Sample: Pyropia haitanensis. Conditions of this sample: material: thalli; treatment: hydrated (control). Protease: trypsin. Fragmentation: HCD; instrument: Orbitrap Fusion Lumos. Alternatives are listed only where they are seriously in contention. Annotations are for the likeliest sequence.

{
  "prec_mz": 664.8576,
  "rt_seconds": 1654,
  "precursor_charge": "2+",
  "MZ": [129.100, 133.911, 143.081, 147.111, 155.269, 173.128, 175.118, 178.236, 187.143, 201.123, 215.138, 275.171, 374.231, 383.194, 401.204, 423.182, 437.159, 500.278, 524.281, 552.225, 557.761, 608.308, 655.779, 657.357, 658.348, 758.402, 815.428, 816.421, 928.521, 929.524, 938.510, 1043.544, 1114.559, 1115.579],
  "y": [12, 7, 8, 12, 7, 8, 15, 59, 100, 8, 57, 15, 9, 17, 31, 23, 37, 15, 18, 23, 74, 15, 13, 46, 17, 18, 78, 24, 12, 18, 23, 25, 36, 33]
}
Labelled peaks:
147.111	y1
275.171	y3
657.357	y7
758.402	y8
815.428	y9
928.521	y10
1043.544	y11
1114.559	y12
215.138	b2
401.204	b4
201.123	y2-NH3
383.194	b4-H2O
187.143	a2
Top candidate: TLADIGTPDAVGAK
Estimated confidence: 99%
Theoretical neutral mass: 1327.6983 Da
Mass error: +1.7 ppm
Share of listed intensity explained: 50%
Neutral mass: 1327.701 Da